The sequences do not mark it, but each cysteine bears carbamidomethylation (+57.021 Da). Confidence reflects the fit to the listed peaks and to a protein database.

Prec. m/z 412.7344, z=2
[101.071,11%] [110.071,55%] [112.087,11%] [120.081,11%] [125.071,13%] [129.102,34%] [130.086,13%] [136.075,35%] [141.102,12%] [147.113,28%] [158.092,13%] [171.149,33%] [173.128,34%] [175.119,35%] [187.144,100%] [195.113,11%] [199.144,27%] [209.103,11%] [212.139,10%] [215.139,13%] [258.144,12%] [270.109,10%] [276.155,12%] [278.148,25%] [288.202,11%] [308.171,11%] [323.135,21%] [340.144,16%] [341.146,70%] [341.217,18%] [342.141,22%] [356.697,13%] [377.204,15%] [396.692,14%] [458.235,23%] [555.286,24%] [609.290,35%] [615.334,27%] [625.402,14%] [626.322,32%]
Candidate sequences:
1. VVAAHEAK 0.90
Modifications: none
Monoisotopic mass: 823.4552 Da
Precursor mass error: -1.2 ppm
Explained intensity: 35%
Bonds covered: 4 of 7
Marked peaks: 110.071 (imm H) | 129.102 (y1-H2O) | 130.086 (y1-NH3) | 147.113 (y1) | 171.149 (a2) | 199.144 (b2) | 278.148 (y5^2) | 341.217 (b4) | 555.286 (y5) | 609.290 (y6-NH3) | 626.322 (y6)

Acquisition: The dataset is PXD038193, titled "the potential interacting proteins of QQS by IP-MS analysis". Derived from Arabidopsis thaliana. The sample: material: anthers; time: flower stage 12-15; genotype: QQS overexpression (35S:QQS-Flag); extract: anti-FLAG immunoprecipitation. The digestion used trypsin. Data were collected with HCD fragmentation on LTQ.